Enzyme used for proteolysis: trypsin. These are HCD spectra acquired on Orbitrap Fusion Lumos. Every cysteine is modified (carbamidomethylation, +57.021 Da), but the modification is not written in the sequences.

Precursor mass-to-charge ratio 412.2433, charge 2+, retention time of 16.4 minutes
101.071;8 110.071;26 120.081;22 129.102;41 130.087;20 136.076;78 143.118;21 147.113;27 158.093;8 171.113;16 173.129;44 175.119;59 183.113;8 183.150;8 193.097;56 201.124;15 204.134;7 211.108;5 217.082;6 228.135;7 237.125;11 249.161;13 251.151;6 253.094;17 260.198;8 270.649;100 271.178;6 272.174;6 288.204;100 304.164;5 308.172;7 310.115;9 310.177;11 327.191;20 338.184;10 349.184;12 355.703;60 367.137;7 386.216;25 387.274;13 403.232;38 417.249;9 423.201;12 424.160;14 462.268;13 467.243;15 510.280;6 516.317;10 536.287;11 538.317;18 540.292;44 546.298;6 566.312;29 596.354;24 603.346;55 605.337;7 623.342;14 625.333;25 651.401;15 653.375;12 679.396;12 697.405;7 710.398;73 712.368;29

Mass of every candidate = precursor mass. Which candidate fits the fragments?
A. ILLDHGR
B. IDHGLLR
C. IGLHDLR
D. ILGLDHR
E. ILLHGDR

The answer is C.

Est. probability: 99%
Fragment annotation:
175.119 → y1
288.204 → y2
403.232 → y3
540.292 → y4
270.649 → y4++
653.375 → y5
327.191 → y5++
710.398 → y6
355.703 → y6++
171.113 → b2
536.287 → b5
158.093 → y1-NH3
271.178 → y2-NH3
143.118 → a2
251.151 → LH internal
253.094 → HD internal
308.172 → GLH internal
423.201 → GLHD internal
110.071 → immonium H